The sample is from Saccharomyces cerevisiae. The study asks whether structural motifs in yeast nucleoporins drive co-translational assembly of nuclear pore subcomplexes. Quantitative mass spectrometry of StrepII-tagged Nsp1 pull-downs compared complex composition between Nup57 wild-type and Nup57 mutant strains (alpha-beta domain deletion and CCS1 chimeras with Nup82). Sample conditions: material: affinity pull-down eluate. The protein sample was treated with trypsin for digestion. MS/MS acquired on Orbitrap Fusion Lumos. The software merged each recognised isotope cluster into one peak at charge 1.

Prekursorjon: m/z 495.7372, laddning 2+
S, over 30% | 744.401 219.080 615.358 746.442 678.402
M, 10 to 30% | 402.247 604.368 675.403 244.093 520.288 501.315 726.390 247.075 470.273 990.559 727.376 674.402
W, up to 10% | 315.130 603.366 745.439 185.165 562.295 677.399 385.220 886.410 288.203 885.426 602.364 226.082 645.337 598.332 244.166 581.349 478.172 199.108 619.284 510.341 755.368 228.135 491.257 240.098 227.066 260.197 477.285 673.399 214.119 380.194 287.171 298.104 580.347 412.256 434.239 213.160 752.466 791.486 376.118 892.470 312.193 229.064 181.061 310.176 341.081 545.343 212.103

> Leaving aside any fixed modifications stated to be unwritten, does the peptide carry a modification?
No, there is none to report.

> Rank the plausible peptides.
1) DMENVNLR 99%

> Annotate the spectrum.
* 288.20 = y2
* 402.25 = y3
* 501.32 = y4
* 615.36 = y5
* 744.40 = y6
* 247.08 = b2
* 376.12 = b3
* 385.22 = y3-NH3
* 598.33 = y5-NH3
* 726.39 = y6-H2O
* 727.38 = y6-NH3
* 229.06 = b2-H2O
* 219.08 = a2
* 214.12 = internal NV
* 226.08 = internal EN-H2O
* 228.14 = internal NL
* 244.09 = internal EN

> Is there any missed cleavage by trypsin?
Count: 0.